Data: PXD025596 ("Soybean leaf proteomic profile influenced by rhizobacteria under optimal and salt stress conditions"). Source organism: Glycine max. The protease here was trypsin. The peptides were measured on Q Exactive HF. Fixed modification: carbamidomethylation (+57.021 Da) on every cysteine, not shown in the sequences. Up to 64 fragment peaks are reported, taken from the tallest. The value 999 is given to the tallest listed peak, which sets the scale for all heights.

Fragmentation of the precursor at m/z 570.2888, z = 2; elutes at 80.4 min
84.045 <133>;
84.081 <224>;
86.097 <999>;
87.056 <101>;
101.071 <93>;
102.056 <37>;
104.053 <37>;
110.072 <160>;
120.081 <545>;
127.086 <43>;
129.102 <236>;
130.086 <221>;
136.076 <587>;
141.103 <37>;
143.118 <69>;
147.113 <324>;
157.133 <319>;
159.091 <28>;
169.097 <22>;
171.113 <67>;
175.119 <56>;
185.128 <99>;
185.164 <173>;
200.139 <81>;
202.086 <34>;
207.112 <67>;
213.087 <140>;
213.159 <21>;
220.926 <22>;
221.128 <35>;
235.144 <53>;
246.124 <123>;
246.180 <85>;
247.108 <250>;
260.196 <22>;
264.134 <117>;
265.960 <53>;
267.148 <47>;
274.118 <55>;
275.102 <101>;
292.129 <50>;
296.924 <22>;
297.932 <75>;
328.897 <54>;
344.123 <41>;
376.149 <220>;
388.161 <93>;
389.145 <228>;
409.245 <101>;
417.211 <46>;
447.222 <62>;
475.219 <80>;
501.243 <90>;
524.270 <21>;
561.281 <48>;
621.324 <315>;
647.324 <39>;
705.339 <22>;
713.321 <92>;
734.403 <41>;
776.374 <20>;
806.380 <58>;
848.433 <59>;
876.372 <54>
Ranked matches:
1. QYNLPDYVK | 99%
Mods: none; Molecular formula: C53H78N12O16; Monoisotopic mass: 1138.5659 Da; Share of listed intensity explained: 61%; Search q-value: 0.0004; Measured neutral mass: 1138.563 Da; Order taken from the database: Q1-Y2
Fragment matches:
84.045 <133> immonium Q-NH3;
84.081 <224> immonium K-NH3;
86.097 <999> immonium L/I;
87.056 <101> immonium N;
101.071 <93> a1+;
102.056 <37> unknown;
104.053 <37> unknown;
110.072 <160> unknown;
120.081 <545> unknown;
127.086 <43> unknown;
129.102 <236> y1-H2O+;
130.086 <221> y1-NH3+;
136.076 <587> immonium Y;
141.103 <37> unknown;
143.118 <69> unknown;
147.113 <324> y1+;
157.133 <319> unknown;
159.091 <28> unknown;
169.097 <22> unknown;
171.113 <67> unknown;
175.119 <56> unknown;
185.128 <99> unknown;
185.164 <173> unknown;
200.139 <81> unknown;
202.086 <34> unknown;
207.112 <67> unknown;
213.087 <140> int. PD;
213.159 <21> unknown;
220.926 <22> unknown;
221.128 <35> unknown;
235.144 <53> unknown;
246.124 <123> unknown;
246.180 <85> y2+;
247.108 <250> unknown;
260.196 <22> unknown;
264.134 <117> a2+;
265.960 <53> unknown;
267.148 <47> unknown;
274.118 <55> b2-H2O+;
275.102 <101> b2-NH3+;
292.129 <50> b2+;
296.924 <22> unknown;
297.932 <75> unknown;
328.897 <54> unknown;
344.123 <41> unknown;
376.149 <220> int. PDY;
388.161 <93> b3-H2O+;
389.145 <228> b3-NH3+;
409.245 <101> y3+;
417.211 <46> unknown;
447.222 <62> unknown;
475.219 <80> int. PDYV;
501.243 <90> b4-H2O+;
524.270 <21> y4+;
561.281 <48> parent-H2O++;
621.324 <315> y5+;
647.324 <39> unknown;
705.339 <22> unknown;
713.321 <92> b6-H2O+;
734.403 <41> y6+;
776.374 <20> unknown;
806.380 <58> unknown;
848.433 <59> unknown;
876.372 <54> unknown